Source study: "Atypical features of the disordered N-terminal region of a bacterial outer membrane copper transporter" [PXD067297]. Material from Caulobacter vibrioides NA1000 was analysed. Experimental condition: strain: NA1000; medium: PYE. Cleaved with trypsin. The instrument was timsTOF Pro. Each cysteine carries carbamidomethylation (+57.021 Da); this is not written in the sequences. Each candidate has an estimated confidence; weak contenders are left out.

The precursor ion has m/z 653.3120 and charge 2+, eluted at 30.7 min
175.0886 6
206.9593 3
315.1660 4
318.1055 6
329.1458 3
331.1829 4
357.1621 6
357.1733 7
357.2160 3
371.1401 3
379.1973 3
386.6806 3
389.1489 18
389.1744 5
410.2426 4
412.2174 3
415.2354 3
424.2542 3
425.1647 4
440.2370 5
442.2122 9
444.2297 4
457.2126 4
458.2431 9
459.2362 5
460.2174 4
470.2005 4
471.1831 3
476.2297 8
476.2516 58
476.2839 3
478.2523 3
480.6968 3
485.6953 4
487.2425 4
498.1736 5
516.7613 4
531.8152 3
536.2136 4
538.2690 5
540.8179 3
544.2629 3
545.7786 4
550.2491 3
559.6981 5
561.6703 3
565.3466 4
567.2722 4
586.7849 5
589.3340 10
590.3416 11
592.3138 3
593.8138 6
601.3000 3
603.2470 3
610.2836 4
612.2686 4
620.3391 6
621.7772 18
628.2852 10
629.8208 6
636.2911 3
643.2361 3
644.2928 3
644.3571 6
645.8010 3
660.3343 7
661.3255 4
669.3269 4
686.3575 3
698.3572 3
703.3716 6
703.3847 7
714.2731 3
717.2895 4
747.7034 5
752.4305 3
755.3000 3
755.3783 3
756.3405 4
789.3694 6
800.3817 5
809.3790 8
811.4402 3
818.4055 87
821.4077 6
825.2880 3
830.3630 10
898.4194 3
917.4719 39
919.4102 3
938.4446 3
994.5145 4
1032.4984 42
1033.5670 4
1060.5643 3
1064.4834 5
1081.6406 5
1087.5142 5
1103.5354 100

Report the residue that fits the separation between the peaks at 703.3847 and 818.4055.
The residue mass of aspartate (D) is 115.0269, which matches the gap of 115.0208.

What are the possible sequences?
AMADVDNLPTMK
Confidence: very high, 99%

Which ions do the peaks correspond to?
y3	379.1973
y4	476.2516
y5	589.3340
y6	703.3847
y7	818.4055
y8	917.4719
y8^2+	459.2362
y9	1032.4984
y9^2+	516.7613
y10	1103.5354
b4	389.1489
b6	603.2470
b7	717.2895
b8	830.3630
y4-18	458.2431
y6-17	686.3575
y7-18	800.3817
b4-18	371.1401
b5-18	470.2005
a2	175.0886
internal VDN	329.1458